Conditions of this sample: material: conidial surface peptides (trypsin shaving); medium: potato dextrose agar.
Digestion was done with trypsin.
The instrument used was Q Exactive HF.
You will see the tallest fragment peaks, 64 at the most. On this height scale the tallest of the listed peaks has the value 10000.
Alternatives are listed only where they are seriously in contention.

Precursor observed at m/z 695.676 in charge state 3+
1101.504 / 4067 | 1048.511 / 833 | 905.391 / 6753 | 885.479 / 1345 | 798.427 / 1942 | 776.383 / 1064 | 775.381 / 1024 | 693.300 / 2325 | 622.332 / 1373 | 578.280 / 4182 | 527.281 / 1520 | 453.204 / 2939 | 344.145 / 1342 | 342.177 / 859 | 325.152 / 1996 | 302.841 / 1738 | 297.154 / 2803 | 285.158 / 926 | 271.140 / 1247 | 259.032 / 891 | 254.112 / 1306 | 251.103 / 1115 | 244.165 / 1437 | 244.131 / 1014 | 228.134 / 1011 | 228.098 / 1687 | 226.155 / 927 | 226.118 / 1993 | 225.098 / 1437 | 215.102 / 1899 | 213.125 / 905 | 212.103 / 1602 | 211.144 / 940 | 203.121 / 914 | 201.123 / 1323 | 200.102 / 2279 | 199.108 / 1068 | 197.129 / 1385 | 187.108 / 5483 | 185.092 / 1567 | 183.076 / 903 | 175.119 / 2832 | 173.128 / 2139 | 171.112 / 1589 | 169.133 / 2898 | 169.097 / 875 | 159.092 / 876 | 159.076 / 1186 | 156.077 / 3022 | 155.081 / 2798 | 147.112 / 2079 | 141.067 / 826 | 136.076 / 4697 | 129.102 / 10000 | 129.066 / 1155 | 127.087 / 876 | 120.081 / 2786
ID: QAAAAGLGVSASPVPDDHHER
Chance of being right: 0.90
PTMs: none
Formula: C87H137N29O31
Explained intensity: 33%
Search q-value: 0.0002
Matched peaks: 175.119 y1; 183.076 b2-NH3; 200.102 b2; 226.118 int(GVS-H2O); 228.134 int(GLG); 244.131 int(GVS); 254.112 b3-NH3; 271.140 b3; 285.158 int(AAAA); 325.152 b4-NH3; 342.177 b4; 453.204 y7++; 578.280 y4; 622.332 b8-H2O; 693.300 y5; 905.391 y7; 1101.504 y9